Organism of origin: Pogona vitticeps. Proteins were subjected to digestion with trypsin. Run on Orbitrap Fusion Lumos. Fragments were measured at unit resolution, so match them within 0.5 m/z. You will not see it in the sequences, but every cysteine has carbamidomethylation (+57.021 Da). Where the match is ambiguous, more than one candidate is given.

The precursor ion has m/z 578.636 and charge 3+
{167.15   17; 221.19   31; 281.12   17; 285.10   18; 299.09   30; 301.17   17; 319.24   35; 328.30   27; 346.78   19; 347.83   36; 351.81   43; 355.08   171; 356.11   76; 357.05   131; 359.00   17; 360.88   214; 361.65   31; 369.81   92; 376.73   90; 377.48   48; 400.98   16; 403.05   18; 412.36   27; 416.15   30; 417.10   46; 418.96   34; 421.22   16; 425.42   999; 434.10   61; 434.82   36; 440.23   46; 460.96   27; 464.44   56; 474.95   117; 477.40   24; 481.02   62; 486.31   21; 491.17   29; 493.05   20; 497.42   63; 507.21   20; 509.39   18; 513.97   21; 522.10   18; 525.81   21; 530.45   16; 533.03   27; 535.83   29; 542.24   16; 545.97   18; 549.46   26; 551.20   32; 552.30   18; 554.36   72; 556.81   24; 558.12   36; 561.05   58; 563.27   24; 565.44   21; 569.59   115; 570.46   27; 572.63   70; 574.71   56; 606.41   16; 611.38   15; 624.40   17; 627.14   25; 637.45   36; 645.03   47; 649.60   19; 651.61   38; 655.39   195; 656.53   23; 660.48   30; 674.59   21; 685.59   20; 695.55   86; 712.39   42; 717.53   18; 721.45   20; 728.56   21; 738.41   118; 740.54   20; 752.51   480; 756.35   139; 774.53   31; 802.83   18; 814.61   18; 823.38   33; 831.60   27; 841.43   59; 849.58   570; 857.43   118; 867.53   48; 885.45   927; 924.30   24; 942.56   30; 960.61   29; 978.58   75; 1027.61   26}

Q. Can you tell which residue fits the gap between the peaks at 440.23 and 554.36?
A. Observed 114.13, residue mass 114.04, matched to asparagine (N).

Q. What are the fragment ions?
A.
y4 497.42
y7 +PSA 752.51
y7++ 376.73
y8 +P 849.58
y8++ 425.42
y9 +E 978.58
y10+++ +T 360.88
y13++ +ENT 712.39
b4 440.23
b5 +N 554.36
b7 +TT 756.35
b8 +E 885.45
b7-H2O 738.41
b7-H2O++ 369.81
a8 857.43
b6 or y6 655.39

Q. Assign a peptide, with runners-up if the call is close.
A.
* RGPENTTEPPSAPRPK	99%

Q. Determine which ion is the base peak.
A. The peak at m/z 425.42 is assigned to y8++, which represents the last 8 residues (PPSAPRPK), charge 2+.

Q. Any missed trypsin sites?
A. n = 1; after R1.

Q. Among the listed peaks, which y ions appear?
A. y4, y7, y8, y9, y10 and y13.